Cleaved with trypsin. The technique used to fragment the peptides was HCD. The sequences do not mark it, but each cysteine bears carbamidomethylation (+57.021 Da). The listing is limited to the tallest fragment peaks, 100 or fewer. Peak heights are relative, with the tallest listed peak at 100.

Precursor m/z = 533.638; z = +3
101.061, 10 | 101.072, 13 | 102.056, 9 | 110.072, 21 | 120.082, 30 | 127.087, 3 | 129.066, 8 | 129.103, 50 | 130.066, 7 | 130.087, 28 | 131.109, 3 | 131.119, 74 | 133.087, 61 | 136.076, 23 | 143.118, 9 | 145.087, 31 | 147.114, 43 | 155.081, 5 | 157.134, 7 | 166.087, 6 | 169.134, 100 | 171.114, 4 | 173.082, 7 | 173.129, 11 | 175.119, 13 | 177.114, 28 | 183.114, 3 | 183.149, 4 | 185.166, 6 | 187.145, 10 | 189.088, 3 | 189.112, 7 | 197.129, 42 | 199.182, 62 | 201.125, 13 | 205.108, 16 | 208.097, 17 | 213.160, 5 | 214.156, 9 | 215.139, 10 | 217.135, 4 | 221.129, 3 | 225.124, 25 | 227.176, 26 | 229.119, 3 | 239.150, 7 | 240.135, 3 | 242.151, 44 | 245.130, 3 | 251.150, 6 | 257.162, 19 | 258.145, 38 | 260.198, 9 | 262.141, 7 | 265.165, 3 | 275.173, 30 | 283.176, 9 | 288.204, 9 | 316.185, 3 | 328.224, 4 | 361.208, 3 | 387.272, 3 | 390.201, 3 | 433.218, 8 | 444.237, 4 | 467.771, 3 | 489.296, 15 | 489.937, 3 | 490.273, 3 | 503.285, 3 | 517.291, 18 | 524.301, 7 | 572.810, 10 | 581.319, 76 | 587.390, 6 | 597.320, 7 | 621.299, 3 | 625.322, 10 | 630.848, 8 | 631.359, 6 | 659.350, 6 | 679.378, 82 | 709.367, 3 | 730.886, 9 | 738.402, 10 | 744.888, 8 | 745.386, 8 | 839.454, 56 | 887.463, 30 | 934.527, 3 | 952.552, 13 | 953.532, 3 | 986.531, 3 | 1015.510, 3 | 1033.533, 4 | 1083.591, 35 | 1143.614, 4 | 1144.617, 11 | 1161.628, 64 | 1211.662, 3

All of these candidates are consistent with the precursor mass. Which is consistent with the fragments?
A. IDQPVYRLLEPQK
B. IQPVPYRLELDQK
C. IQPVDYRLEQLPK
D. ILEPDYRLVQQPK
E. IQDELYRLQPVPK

Option B. b and y ions matched: 3 for A, 9 for B, 6 for C, 4 for D and 3 for E.

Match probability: 0.99
Peak annotations: 101.072 [immonium Q]; 102.056 [immonium E]; 129.103 [y1-H2O]; 130.087 [y1-NH3]; 136.076 [immonium Y]; 147.114 [y1]; 214.156 [a2]; 225.124 [b2-NH3]; 242.151 [b2]; 257.162 [y2-H2O]; 258.145 [y2-NH3]; 275.173 [y2]; 390.201 [y3]; 503.285 [y4]; 572.810 [y9-NH3++]; 581.319 [y9++]; 630.848 [y10++]; 659.350 [PYRLE internal]; 679.378 [y11++]; 1143.614 [y9-H2O]; 1161.628 [y9]
Likely co-fragmented peptide: ILTLTYVDK (2+, m/z 533.32): 227.176 [b2]; 262.141 [y2]; 328.224 [b3]; 361.208 [y3]; 625.322 [y5]; 738.402 [y6]; 839.454 [y7]